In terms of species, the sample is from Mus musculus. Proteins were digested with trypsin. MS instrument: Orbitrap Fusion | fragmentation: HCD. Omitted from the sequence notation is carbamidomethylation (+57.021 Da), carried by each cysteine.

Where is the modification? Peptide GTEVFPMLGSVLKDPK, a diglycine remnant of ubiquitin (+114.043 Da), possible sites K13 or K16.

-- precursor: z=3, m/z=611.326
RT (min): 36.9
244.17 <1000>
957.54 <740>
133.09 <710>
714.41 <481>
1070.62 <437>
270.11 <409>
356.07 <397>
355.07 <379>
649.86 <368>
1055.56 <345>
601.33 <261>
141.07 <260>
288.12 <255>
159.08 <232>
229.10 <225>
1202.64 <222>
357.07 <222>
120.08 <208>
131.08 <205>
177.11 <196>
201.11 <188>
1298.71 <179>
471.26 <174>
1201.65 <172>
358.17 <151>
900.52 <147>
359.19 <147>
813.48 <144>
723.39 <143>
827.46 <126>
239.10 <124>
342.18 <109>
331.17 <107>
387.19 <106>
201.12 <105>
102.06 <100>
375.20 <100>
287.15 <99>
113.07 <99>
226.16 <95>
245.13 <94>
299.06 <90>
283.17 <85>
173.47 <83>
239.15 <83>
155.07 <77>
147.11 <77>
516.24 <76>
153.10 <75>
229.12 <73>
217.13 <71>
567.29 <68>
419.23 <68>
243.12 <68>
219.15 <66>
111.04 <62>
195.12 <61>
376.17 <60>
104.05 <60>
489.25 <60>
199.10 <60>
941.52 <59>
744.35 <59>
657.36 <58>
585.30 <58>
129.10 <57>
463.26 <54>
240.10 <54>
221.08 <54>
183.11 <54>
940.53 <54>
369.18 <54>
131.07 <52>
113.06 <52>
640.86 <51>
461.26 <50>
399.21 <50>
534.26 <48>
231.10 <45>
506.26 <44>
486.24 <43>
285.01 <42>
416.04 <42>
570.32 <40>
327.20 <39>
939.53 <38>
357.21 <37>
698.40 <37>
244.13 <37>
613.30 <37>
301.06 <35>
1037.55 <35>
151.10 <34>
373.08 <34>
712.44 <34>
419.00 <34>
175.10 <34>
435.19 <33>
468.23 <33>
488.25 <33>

Checked against y1 at 147.11, y2 at 244.17 and y3 at 359.19: K13 fits, no fit for K16. Site: K13. Peptide: GTEVFPMLGSVLK[GG]DPK.

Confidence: secure
Annotation: {"102.06": "imm(E)", "104.05": "imm(M)", "120.08": "imm(F)", "129.10": "y1-H2O", "131.08": "a2", "141.07": "b2-H2O", "147.11": "y1", "159.08": "b2", "201.12": "int(EV-CO)", "217.13": "int(FP-CO)", "226.16": "y2-H2O", "229.12": "int(EV)", "231.10": "int(TE)", "244.13": "int(GSV)", "244.17": "y2", "245.13": "int(FP)", "270.11": "b3-H2O", "288.12": "b3", "342.18": "int(PML)", "357.21": "int(LGSV)", "358.17": "int(K[GG]D)", "359.19": "y3", "369.18": "b4-H2O", "387.19": "b4", "399.21": "int(PMLG)", "471.26": "int(LK[GG]D)", "486.24": "int(PMLGS)", "489.25": "int(FPML)", "506.26": "a5", "516.24": "b5-H2O", "534.26": "b5", "570.32": "int(VLK[GG]D)", "585.30": "int(PMLGSV)", "601.33": "y4", "613.30": "b6-H2O", "640.86": "y11-H2O^2", "649.86": "y11^2", "723.39": "y12^2", "744.35": "b7-H2O", "813.48": "y6", "900.52": "y7", "939.53": "y8-H2O", "957.54": "y8", "1070.62": "y9", "1201.65": "y10", "1298.71": "y11"}